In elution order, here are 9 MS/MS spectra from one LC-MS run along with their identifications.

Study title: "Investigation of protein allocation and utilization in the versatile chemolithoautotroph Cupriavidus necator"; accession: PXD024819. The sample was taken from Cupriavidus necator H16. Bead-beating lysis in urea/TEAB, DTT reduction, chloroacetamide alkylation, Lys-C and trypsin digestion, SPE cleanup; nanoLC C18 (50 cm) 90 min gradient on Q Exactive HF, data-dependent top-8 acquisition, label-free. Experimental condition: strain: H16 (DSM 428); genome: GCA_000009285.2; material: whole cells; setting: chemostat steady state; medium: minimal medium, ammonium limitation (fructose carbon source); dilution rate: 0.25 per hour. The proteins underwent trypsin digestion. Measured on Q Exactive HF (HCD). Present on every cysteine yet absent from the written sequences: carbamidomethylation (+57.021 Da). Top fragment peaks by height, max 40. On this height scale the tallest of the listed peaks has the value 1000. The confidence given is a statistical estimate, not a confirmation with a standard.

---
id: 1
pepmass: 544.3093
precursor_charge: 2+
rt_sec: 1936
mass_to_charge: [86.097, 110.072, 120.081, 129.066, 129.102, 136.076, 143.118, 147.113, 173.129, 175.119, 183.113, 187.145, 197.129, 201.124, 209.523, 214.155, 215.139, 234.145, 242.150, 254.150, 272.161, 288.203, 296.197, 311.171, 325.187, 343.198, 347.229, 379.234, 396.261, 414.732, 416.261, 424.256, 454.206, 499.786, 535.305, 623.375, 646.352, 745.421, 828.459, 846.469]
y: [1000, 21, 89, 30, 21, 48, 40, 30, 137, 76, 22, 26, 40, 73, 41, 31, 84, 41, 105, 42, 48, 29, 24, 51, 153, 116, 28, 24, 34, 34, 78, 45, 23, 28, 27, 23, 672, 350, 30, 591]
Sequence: AGITVTEQLR
Reliability: 0.99
Next best: -
Fragment matches:
- 86.10: L/I immonium
- 129.07: b2
- 173.13: internal TV-CO
- 175.12: y1
- 183.11: internal TV-H2O
- 187.15: internal IT-CO
- 197.13: internal IT-H2O
- 201.12: internal TV
- 214.16: a3
- 215.14: internal IT
- 242.15: b3
- 254.15: internal GIT-H2O
- 272.16: internal GIT
- 288.20: y2
- 325.19: b4-H2O
- 343.20: b4
- 414.73: y7-H2O++
- 416.26: y3
- 424.26: b5-H2O
- 499.79: y9-H2O++
- 535.31: precursor-H2O++
- 646.35: y5
- 745.42: y6
- 828.46: y7-H2O
- 846.47: y7

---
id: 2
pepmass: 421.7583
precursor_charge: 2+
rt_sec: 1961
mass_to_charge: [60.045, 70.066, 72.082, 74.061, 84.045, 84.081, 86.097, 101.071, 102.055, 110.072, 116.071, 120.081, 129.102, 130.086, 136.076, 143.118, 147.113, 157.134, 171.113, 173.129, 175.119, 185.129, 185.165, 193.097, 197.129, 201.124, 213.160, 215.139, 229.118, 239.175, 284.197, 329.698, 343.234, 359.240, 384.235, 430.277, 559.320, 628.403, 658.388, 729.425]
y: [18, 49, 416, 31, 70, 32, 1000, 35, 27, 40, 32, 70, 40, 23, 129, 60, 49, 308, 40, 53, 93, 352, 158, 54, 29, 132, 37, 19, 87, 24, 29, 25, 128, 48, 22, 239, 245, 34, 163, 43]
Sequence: LAVEAALR
Reliability: 0.99
Next best: -
Fragment matches:
- 72.08: V immonium
- 84.05: E-H2O immonium
- 86.10: L/I immonium
- 102.06: E immonium
- 143.12: internal AV-CO
- 157.13: a2
- 171.11: internal AV
- 175.12: y1
- 185.13: b2
- 201.12: internal VE-CO
- 229.12: internal VE
- 284.20: b3
- 329.70: y6++
- 359.24: y3
- 430.28: y4
- 559.32: y5
- 658.39: y6
- 729.43: y7

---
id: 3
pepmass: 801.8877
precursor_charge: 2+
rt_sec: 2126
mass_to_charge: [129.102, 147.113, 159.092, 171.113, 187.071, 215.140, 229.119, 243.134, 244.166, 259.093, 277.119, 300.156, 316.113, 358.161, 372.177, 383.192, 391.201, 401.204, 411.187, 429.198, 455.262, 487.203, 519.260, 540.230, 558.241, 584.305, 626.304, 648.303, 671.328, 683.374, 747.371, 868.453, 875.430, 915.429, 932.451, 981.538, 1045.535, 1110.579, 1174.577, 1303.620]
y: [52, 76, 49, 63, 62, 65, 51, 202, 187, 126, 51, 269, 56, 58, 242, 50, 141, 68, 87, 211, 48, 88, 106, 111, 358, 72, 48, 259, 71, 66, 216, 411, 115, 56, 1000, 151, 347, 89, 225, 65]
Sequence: ADLEEIGQVEQM(ox)PK
Reliability: 0.99
Next best: -
Fragment matches:
- 129.10: y1-H2O
- 147.11: y1
- 171.11: internal IG
- 187.07: b2
- 215.14: internal LE-CO
- 229.12: internal DL
- 243.13: internal LE
- 244.17: y2
- 259.09: internal EE
- 300.16: b3
- 358.16: internal DLE
- 372.18: internal LEE
- 391.20: y3
- 401.20: a4
- 411.19: b4-H2O
- 429.20: b4
- 455.26: y4-CH4SO
- 487.20: internal DLEE
- 519.26: y4
- 540.23: b5-H2O
- 558.24: b5
- 584.31: y5-CH4SO
- 648.30: y5
- 671.33: b6
- 683.37: y6-CH4SO
- 747.37: y6
- 868.45: y8-CH4SO
- 875.43: y7
- 915.43: y8-NH3
- 932.45: y8
- 981.54: y9-CH4SO
- 1045.54: y9
- 1110.58: y10-CH4SO
- 1174.58: y10
- 1303.62: y11

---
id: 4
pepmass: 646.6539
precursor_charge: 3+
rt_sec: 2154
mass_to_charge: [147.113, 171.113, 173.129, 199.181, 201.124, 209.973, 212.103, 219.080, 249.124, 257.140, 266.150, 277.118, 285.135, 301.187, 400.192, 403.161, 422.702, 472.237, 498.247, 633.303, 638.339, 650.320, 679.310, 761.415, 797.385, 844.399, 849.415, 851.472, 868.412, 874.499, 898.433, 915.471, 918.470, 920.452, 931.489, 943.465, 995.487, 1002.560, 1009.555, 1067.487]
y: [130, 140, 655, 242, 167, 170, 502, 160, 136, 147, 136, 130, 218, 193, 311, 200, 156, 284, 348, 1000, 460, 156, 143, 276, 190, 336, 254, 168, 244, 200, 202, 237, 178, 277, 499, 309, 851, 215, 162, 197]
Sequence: RLESM(ox)PNVPTFGEM(ox)GLK
Reliability: 0.90
Next best: -
Fragment matches:
- 147.11: y1
- 422.70: b7++
- 472.24: b8++
- 498.25: y9++
- 633.30: b5
- 650.32: y6
- 797.39: y7
- 844.40: b7
- 898.43: y8
- 915.47: a8
- 931.49: y9-CH4SO
- 943.47: b8
- 995.49: y9

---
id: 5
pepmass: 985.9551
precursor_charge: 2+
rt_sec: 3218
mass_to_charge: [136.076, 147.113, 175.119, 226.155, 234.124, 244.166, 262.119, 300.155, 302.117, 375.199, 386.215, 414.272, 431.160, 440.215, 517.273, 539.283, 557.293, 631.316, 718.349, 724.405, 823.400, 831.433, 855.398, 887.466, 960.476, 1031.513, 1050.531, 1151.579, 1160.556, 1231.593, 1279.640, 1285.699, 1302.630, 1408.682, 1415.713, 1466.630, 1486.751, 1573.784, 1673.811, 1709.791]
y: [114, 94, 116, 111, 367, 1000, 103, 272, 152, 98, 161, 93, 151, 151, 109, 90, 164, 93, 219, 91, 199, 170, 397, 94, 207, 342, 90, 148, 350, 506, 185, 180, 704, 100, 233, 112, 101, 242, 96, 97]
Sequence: NFPGM(ox)EGATYYYFGIPK
Reliability: 0.99
Next best: -
Fragment matches:
- 136.08: Y immonium
- 147.11: y1
- 226.16: y2-H2O
- 234.12: a2
- 244.17: y2
- 262.12: b2
- 302.12: internal PGM(ox)
- 414.27: y4
- 431.16: internal PGM(ox)E
- 631.32: y11-H2O++
- 724.41: y6
- 823.40: y15-CH4SO++
- 855.40: y15++
- 887.47: y7
- 1050.53: y8
- 1151.58: y9
- 1279.64: y11
- 1408.68: y12
- 1709.79: y15
Further peaks fit a co-eluting peptide: GELVSAIAAEAELSNAAAER/2 at m/z 986.50, with y1 175.12, b3 300.16, y3 375.20, y5 517.27, b6 557.29, y7 718.35, y8 831.43, y9 960.48, y10 1031.51, y11 1160.56, y12 1231.59, y13 1302.63, y14 1415.71, y15 1486.75, y16 1573.78

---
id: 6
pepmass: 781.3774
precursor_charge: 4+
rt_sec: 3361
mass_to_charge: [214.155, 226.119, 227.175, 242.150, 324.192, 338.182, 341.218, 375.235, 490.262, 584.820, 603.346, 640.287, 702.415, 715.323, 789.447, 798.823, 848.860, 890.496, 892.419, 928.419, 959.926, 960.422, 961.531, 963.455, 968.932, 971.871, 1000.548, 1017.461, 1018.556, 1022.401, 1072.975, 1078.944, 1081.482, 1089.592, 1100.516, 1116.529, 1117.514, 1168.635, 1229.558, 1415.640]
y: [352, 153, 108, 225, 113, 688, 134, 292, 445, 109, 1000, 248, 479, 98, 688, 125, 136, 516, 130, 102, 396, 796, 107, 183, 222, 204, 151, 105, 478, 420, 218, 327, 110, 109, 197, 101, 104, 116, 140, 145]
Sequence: QIVFSSFDM(ox)HLHTDFDPAGATSVLDLSR
Reliability: 0.90
Next best: -
Fragment matches:
- 214.16: a2
- 226.12: internal PAG
- 242.15: b2
- 324.19: b3-NH3
- 341.22: b3
- 375.24: y3
- 490.26: y4
- 584.82: y12-H2O++
- 603.35: y5
- 702.42: y6
- 789.45: y7
- 890.50: y8
- 959.93: b16-H2O++
- 960.42: b16-NH3++
- 961.53: y9
- 968.93: b16++
- 1000.55: y10-H2O
- 1017.46: b17++
- 1018.56: y10
- 1072.98: b19-NH3++
- 1081.48: b19++
- 1089.59: y11
- 1168.64: y12-H2O

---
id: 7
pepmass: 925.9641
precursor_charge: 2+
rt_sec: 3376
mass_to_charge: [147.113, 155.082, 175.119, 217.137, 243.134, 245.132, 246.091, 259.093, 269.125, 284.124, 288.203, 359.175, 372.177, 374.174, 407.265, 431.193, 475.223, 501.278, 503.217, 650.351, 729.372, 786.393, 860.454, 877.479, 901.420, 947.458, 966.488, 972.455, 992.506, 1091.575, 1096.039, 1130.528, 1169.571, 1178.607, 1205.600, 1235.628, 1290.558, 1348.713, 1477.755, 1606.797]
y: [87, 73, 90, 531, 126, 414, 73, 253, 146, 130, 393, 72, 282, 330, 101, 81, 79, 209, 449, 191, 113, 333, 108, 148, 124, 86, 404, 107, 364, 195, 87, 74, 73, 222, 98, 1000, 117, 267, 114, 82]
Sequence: MLEEIGSVDNINEFIK
Reliability: 0.99
Next best: -
Fragment matches:
- 147.11: y1
- 217.14: a2
- 243.13: internal LE
- 245.13: b2
- 259.09: internal EE
- 372.18: internal LEE
- 374.17: b3
- 407.27: y3
- 475.22: a4
- 503.22: b4
- 650.35: y5
- 877.48: y7
- 992.51: y8
- 1091.58: y9
- 1178.61: y10
- 1235.63: y11
- 1348.71: y12
- 1477.76: y13
- 1606.80: y14
Further peaks fit a co-eluting peptide: NMITGAAQMDGAILVCSAADGPMPQTR/3 at m/z 926.10, with y1 175.12, b2 246.09, b3 359.18, y4 501.28, y6 729.37, y7 786.39, y8 901.42, y9 972.46, y11 1130.53, y12 1290.56

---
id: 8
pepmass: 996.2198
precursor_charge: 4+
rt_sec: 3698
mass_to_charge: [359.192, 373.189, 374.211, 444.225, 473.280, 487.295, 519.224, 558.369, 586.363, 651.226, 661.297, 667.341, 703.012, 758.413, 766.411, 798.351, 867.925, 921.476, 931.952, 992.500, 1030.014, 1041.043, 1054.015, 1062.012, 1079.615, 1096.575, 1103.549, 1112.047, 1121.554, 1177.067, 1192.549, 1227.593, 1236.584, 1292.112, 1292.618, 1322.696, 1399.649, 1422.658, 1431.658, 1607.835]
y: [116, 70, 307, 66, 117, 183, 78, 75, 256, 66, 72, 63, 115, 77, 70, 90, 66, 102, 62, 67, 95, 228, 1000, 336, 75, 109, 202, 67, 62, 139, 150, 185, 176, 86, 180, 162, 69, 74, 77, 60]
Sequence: ILM(ox)LVGDYAEDYETM(ox)VPFQALQMVGHTVHAACPDK
Reliability: 0.99
Next best: -
Fragment matches:
- 359.19: y3
- 373.19: internal PFQ
- 374.21: b3
- 444.23: internal PFQA
- 473.28: internal LM(ox)LV
- 487.30: b4
- 519.22: y4
- 558.37: a5
- 586.36: b5
- 661.30: y6
- 703.01: y19+++
- 758.41: b7
- 798.35: y7
- 867.93: y16++
- 921.48: b8
- 931.95: y17++
- 1054.02: y19++
- 1103.55: y20++
- 1121.55: b10
- 1177.07: y21++
- 1192.55: y11
- 1227.59: y22++
- 1236.58: b11
- 1292.11: y23++
- 1292.62: y23++ isotope
- 1399.65: b12
- 1422.66: y13

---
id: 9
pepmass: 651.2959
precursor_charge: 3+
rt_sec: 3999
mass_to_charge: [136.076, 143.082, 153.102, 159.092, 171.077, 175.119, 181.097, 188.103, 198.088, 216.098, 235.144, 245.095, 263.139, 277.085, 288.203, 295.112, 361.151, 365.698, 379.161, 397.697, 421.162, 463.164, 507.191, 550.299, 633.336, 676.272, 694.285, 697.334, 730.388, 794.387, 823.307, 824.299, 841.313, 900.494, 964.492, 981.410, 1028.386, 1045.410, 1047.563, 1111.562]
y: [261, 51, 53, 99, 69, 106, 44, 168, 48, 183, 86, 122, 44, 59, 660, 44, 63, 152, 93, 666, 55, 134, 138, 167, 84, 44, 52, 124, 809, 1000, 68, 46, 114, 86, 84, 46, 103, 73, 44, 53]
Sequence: NTYWEM(ox)FGLPM(ox)FDLR
Reliability: 0.99
Next best: -
Fragment matches:
- 136.08: Y immonium
- 159.09: W immonium
- 175.12: y1
- 188.10: a2
- 198.09: b2-H2O
- 216.10: b2
- 245.10: internal PM(ox)
- 277.09: internal EM(ox)
- 288.20: y2
- 295.11: internal M(ox)F
- 361.15: b3-H2O
- 365.70: y6-CH4SO++
- 379.16: b3
- 397.70: y6++
- 463.16: internal WEM(ox)
- 507.19: internal PM(ox)FD
- 550.30: y4
- 633.34: y5-CH4SO
- 676.27: b5-H2O
- 694.29: b5
- 697.33: y5
- 730.39: y6-CH4SO
- 794.39: y6
- 823.31: b6-H2O
- 824.30: b6-NH3
- 841.31: b6
- 900.49: y8-CH4SO
- 964.49: y8
- 981.41: b8-CH4SO
- 1028.39: b8-NH3
- 1045.41: b8
- 1047.56: y9-CH4SO
- 1111.56: y9